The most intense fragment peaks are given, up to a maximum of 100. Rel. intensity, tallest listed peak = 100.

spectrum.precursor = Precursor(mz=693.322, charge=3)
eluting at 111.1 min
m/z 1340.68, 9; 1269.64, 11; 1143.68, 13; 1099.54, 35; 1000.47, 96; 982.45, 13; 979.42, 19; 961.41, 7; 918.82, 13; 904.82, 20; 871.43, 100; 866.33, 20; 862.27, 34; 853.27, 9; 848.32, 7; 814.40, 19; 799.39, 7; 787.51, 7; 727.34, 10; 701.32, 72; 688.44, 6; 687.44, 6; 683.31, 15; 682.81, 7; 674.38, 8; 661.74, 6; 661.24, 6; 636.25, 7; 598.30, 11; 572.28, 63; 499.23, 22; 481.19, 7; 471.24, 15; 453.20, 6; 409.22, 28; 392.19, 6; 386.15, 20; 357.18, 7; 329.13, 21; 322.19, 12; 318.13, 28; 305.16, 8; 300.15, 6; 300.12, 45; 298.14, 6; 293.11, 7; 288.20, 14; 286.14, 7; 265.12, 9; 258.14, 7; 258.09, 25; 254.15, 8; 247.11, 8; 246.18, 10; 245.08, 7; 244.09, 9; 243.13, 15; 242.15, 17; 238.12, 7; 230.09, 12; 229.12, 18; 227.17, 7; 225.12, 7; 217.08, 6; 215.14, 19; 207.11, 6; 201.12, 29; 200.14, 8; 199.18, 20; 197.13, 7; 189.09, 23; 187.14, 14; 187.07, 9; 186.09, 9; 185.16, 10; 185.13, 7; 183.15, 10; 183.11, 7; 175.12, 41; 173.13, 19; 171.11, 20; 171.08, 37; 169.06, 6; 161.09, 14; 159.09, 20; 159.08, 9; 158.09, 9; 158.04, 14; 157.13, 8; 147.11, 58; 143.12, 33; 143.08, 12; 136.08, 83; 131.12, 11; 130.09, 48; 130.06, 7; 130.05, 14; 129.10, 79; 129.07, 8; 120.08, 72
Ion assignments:
871.43: y7
1000.47: y8
136.08: Imm-Y
701.32: y5
120.08: Imm-F
572.28: y4
300.12: b3-H2O
175.12: y1
171.08: b2-H2O
1099.54: y9
143.12: internal GL-CO
201.12: internal VE-CO
409.22: y3
318.13: b3
258.09: internal PC[Carbamidomethyl]
189.09: b2
499.23: internal PC[Carbamidomethyl]AGL
329.13: internal PC[Carbamidomethyl]A
386.15: internal PC[Carbamidomethyl]AG
866.33: b8
171.11: internal GL
215.14: internal LE-CO
979.42: b9
814.40: y6
229.12: internal VE
242.15: internal AGL
683.31: y5-H2O
243.13: internal LE
161.09: a2
982.45: y8-H2O
322.19: y2
230.09: internal PC[Carbamidomethyl]-CO
598.30: y10-NH3²⁺
1269.64: y11
187.07: internal EG
158.09: y1-NH3
1340.68: y12
159.08: internal EG-CO
265.12: internal EY-CO
305.16: y2-NH3
129.07: internal AG
481.19: b4
286.14: internal VEG
293.11: internal EY
225.12: internal LE-H2O
799.39: y14²⁺
848.32: b8-H2O
961.41: b9-H2O
453.20: a4
392.19: y3-NH3
169.06: internal EG-H2O
Leading candidate: STEYPC[Carbamidomethyl]AGLVEGLEYSFR, 0.99
Mods: carbamidomethylation on C6
Chemical formula: C92H136N22O31S
Calculated monoisotopic mass: 2076.9463 Da
Matched intensity: 65%
Backbone bonds with an ion: 15 of 17
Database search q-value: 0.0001
Source protein: Titin (Ttn, A2ASS6)
Residues: 20937-20954
Order not fixed by the main ion series: S1-T2, P5-C6

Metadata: The analysed material came from Mus musculus. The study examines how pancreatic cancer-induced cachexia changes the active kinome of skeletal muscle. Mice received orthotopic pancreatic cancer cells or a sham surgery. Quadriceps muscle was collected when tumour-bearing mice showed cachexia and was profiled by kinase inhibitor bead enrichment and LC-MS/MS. Sample conditions: strain: C57BL/6J; material: quadriceps muscle; extract: multiplexed kinase inhibitor bead enrichment. Proteins were digested with trypsin. Setup: Q Exactive HF, HCD.